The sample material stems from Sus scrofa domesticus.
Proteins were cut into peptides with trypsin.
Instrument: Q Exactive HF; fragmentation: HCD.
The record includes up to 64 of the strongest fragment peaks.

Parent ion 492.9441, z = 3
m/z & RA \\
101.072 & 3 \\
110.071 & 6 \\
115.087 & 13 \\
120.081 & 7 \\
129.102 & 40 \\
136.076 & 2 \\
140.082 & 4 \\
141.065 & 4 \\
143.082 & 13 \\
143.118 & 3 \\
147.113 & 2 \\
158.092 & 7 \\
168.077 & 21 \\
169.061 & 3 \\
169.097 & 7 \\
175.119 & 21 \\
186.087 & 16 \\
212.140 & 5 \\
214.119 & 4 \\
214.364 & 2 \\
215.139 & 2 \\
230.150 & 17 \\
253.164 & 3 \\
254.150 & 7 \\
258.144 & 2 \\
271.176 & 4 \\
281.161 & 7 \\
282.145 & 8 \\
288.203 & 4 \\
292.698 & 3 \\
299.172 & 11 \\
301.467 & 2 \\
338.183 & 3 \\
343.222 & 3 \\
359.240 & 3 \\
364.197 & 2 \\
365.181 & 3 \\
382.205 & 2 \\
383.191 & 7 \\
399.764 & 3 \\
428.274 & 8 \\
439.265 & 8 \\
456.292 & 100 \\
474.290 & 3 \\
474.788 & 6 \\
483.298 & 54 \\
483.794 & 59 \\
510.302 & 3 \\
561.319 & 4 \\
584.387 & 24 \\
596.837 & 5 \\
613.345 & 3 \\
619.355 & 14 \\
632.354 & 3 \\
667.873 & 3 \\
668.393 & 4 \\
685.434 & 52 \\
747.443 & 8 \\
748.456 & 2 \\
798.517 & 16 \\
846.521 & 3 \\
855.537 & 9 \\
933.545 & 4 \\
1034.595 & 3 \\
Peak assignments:
  175.119 y_1
  619.355 y_5
  747.443 y_6
  846.521 y_7
  933.545 y_8
  1034.595 y_9
  561.319 y_10^2
  596.837 y_11^2
  632.354 y_12^2
  667.873 y_13^2
  143.082 b_2
  214.119 b_3
  158.092 y_1-NH3
  338.183 b_5-H2O
  115.087 a_2
  120.081 imm F
Best candidate: AAAAASTSVKPIFSR (confidence 99%)
Modifications: none; Formula: C65H109N19O20; Precursor mass error: +0.6 ppm; Order not shown by the fragments: P11-S14